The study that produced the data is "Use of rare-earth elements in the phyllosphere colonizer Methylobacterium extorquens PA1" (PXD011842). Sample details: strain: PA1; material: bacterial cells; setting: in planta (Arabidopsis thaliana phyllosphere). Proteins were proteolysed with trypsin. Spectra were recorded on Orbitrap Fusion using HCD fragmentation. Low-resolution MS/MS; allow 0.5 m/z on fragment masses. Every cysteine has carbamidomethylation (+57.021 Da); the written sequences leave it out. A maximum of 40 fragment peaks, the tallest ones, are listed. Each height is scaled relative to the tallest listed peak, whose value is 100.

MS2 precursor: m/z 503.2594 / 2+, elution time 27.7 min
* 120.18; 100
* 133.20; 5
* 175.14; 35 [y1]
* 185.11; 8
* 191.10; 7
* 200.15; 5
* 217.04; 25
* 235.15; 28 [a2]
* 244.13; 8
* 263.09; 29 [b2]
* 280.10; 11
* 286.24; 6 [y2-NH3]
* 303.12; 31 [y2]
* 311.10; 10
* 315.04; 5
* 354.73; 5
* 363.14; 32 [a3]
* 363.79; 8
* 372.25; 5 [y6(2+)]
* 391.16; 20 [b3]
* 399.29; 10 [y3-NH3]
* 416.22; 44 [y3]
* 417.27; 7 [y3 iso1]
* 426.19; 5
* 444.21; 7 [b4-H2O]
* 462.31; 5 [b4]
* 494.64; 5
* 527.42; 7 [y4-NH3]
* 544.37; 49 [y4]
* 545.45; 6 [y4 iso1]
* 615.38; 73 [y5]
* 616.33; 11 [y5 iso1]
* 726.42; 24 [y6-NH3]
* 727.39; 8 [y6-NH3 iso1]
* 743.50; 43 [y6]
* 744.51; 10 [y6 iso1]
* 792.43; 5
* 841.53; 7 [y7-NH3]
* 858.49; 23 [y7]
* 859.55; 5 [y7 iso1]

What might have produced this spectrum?
* FDQAQLQR: 0.99

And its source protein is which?
Cytochrome c1 (KEC54_14390, A0AAX3W8Q0), residues 45 to 52 (not unique: other genes encoding it, 2).

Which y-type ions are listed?
y1, y2, y3, y4, y5, y6 and y7.